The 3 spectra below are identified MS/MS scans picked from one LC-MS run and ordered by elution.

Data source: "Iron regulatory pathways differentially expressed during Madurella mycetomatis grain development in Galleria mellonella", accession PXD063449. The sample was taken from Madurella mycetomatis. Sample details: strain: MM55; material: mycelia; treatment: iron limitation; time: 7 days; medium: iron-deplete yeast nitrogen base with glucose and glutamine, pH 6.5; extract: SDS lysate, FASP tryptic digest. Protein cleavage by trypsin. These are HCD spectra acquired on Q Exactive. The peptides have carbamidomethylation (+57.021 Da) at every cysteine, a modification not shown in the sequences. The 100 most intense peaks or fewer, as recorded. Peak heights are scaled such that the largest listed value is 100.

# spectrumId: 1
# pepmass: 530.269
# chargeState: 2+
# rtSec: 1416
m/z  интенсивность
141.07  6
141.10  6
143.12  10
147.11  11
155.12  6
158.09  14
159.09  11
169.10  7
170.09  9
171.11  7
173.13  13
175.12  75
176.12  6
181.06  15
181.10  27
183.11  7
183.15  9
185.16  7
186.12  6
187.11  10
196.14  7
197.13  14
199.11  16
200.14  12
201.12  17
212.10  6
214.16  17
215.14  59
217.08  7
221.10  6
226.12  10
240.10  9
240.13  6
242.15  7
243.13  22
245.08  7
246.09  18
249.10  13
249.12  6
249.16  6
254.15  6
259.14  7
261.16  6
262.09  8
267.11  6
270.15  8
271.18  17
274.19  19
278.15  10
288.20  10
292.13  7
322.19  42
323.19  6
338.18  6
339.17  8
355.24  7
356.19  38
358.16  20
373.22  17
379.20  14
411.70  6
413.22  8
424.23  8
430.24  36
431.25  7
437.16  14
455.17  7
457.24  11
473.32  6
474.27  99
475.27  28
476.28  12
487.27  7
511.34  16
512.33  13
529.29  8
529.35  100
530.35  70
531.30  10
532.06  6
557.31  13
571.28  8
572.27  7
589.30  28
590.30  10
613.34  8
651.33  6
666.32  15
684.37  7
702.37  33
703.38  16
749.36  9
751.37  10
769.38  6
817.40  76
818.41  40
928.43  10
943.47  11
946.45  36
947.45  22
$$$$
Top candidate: IEDLDTPTR (0.99)
Bond coverage: 7 of 8
Peak identities:
175.12 y1
373.22 y3
474.27 y4
589.30 y5
702.37 y6
817.40 y7
946.45 y8
243.13 b2
358.16 b3
158.09 y1-NH3
259.14 y2-NH3
356.19 y3-NH3
457.24 y4-NH3
571.28 y5-H2O
572.27 y5-NH3
684.37 y6-H2O
928.43 y8-H2O
215.14 a2
171.11 TP-CO internal
181.10 TP-H2O internal
199.11 TP internal
217.08 DT internal
245.08 ED internal
176.12 y1 isotope
475.27 y4 isotope
476.28 y4 2nd isotope
590.30 y5 isotope
703.38 y6 isotope
818.41 y7 isotope
947.45 y8 isotope

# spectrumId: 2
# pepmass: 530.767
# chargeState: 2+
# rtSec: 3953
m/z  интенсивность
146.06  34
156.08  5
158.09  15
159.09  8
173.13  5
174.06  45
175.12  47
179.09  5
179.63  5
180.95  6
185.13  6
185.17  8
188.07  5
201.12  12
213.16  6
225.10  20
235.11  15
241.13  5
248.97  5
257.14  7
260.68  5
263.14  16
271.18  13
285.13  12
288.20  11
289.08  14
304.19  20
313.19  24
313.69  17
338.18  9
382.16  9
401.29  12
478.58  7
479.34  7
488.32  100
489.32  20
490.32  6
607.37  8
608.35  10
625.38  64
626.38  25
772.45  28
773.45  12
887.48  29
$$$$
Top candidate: (ac)-MDFHSLLR (0.99)
Bond coverage: 7 of 7
Peak identities:
175.12 y1
288.20 y2
401.29 y3
488.32 y4
625.38 y5
313.19 y5^2+
772.45 y6
887.48 y7
174.06 b1
289.08 b2
158.09 y1-NH3
271.18 y2-NH3
607.37 y5-H2O
608.35 y5-NH3
304.19 y5-H2O^2+
146.06 a1
173.13 SL-CO internal
201.12 SL internal
225.10 HS internal
257.14 FH-CO internal
285.13 FH internal
338.18 HSL internal
313.69 y5^2+ isotope
489.32 y4 isotope
626.38 y5 isotope
773.45 y6 isotope

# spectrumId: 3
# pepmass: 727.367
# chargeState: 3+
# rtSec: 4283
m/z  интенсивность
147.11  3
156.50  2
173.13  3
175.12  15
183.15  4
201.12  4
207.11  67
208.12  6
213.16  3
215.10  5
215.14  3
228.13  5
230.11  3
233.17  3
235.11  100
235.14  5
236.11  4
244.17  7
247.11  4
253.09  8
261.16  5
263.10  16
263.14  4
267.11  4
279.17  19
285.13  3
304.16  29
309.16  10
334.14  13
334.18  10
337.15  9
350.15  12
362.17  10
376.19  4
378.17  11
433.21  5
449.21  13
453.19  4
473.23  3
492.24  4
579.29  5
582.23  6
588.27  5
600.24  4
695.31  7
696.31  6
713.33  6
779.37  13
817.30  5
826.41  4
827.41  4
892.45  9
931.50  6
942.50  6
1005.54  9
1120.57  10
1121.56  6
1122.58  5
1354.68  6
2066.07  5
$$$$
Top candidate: EGFHELIPHDLINVFDER (0.99)
Bond coverage: 10 of 17
Peak identities:
175.12 y1
304.16 y2
779.37 y6
892.45 y7
1005.54 y8
1120.57 y9
1354.68 y11
334.14 b3
600.24 b5
713.33 b6
826.41 b7
588.27 b10^2+
453.19 b4-H2O
582.23 b5-H2O
695.31 b6-H2O
350.15 PHD internal
362.17 VFD internal
696.31 b6-H2O isotope
1121.56 y9 isotope